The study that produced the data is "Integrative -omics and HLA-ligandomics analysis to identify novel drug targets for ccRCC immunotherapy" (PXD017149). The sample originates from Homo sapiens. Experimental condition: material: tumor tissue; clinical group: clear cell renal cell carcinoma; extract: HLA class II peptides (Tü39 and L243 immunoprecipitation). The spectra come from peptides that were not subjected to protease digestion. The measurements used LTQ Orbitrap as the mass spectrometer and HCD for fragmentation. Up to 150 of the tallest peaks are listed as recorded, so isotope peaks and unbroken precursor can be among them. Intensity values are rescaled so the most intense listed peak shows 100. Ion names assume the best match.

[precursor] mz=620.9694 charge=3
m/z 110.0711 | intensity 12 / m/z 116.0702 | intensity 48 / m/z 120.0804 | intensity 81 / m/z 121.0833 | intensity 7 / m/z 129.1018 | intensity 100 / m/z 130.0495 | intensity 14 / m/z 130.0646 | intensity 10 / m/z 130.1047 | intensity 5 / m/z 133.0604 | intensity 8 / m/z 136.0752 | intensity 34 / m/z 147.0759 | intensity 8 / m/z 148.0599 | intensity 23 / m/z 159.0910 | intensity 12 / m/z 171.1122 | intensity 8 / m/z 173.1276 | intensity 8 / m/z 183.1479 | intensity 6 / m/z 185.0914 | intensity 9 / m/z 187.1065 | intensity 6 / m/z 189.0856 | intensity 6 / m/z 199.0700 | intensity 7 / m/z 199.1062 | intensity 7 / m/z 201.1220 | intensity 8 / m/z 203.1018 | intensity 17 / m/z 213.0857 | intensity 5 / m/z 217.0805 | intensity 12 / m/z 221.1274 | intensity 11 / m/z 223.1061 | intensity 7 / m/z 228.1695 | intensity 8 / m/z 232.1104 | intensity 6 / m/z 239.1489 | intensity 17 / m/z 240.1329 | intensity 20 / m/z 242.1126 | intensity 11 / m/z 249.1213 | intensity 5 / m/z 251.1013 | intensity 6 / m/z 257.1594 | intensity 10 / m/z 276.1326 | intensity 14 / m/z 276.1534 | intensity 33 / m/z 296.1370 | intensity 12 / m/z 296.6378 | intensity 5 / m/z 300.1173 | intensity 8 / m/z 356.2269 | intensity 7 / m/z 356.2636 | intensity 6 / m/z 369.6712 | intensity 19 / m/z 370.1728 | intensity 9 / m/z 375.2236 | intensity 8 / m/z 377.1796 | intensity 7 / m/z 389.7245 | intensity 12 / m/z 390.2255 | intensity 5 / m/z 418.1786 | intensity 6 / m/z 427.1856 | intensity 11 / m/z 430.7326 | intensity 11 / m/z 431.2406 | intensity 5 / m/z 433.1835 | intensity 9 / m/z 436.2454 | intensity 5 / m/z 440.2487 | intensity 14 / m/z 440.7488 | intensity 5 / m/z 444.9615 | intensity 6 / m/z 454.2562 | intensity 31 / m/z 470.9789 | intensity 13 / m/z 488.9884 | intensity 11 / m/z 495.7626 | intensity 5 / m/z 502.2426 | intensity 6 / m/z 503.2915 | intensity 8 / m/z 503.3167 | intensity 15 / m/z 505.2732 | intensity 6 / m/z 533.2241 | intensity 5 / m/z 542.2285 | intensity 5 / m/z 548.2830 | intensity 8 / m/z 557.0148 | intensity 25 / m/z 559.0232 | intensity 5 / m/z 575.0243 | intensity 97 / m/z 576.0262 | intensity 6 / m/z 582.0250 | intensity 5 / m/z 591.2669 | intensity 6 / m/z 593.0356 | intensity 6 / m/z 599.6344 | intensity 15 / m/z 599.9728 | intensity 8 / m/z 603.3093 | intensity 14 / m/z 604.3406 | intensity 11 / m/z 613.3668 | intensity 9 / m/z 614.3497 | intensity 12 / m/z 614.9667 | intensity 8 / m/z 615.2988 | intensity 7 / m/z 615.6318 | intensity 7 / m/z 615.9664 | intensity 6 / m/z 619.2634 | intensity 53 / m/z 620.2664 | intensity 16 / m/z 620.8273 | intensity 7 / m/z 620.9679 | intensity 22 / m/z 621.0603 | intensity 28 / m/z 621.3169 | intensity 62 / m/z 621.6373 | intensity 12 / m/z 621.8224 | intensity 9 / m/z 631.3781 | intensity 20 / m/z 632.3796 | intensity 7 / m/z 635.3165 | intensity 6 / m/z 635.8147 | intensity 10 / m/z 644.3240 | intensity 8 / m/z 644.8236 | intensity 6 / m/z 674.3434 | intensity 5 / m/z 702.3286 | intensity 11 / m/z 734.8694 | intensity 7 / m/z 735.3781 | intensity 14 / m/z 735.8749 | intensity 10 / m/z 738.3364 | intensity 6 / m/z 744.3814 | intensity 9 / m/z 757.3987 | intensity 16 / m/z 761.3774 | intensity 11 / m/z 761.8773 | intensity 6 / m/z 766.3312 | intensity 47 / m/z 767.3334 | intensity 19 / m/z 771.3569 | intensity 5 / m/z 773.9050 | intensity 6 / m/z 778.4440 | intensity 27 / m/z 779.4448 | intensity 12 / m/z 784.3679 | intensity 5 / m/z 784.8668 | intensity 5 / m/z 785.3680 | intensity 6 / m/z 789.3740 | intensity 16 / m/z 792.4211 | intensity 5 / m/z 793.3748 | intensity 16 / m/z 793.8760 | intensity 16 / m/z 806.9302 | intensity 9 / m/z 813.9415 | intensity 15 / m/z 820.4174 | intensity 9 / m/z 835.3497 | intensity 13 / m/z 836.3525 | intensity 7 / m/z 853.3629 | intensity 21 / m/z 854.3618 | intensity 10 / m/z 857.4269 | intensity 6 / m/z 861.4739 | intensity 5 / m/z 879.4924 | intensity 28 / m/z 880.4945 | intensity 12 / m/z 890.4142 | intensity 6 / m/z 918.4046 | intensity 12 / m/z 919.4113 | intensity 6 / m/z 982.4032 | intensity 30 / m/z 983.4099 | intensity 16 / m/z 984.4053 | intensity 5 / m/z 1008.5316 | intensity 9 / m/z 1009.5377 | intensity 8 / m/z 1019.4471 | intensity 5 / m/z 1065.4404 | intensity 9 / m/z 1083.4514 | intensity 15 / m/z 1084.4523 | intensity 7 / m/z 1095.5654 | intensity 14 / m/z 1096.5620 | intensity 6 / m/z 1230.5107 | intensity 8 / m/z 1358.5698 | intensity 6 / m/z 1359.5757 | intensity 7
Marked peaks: 148.0599 [y1+]; 276.1534 [y2+]; 375.2236 [y3+]; 503.3167 [y4+]; 631.3781 [y5+]; 778.4440 [y6+]; 389.7245 [y6++]; 879.4924 [y7+]; 440.2487 [y7++]; 1008.5316 [y8+]; 1095.5654 [y9+]; 548.2830 [y9++]; 433.1835 [b3+]; 619.2634 [b4+]; 766.3312 [b5+]; 853.3629 [b6+]; 427.1856 [b6++]; 982.4032 [b7+]; 1083.4514 [b8+]; 542.2285 [b8++]; 1230.5107 [b9+]; 1358.5698 [b10+]; 793.3748 [b12++]; 857.4269 [b13++]; 130.0495 [y1-H2O+]; 613.3668 [y5-H2O+]; 614.3497 [y5-NH3+]; 861.4739 [y7-H2O+]; 431.2406 [y7-H2O++]; 495.7626 [y8-H2O++]; 702.3286 [b5-CH4SO+]; 835.3497 [b6-H2O+]; 418.1786 [b6-H2O++]; 918.4046 [b7-CH4SO+]; 1019.4471 [b8-CH4SO+]; 1065.4404 [b8-H2O+]; 533.2241 [b8-H2O++]; 784.3679 [b12-H2O++]; 591.2669 [a4+]; 738.3364 [a5+]; 599.6344 [prec-CH4SO+++]; 614.9667 [prec-H2O+++]; 620.9679 [prec+++]; 356.2269 [int. QKV]; 356.2636 [int. KVK]; 377.1796 [int. TFQ]; 505.2732 [int. TFQK]; 120.0804 [imm F]; 159.0910 [imm W]; 121.0833 [imm F 13C]; 390.2255 [y6++ 13C]; 440.7488 [y7++ 13C]; 599.9728 [prec-CH4SO+++ 13C]; 615.2988 [prec-H2O+++ 13C]; 615.6318 [prec-H2O+++ 13C2]; 615.9664 [prec-H2O+++ 13C3]; 620.2664 [b4+ 13C]; 632.3796 [y5+ 13C]; 767.3334 [b5+ 13C]; 779.4448 [y6+ 13C]; 784.8668 [b12-H2O++ 13C]; 785.3680 [b12-H2O++ 13C2]; 793.8760 [b12++ 13C]; 836.3525 [b6-H2O+ 13C]; 854.3618 [b6+ 13C]; 880.4945 [y7+ 13C]; 919.4113 [b7-CH4SO+ 13C]; 983.4099 [b7+ 13C]; 984.4053 [b7+ 13C2]; 1009.5377 [y8+ 13C]; 1084.4523 [b8+ 13C]; 1096.5620 [y9+ 13C]; 1359.5757 [b10+ 13C]
Candidate: M(+15.99)REWFSETFQKVKE
Assignment confidence: 99%
Calculated monoisotopic mass: 1859.8876 Da
Mass error: -0.7 ppm
Backbone bonds with an ion: 11 of 13
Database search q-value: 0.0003
Species: Homo sapiens
Neutral mass: 1859.886 Da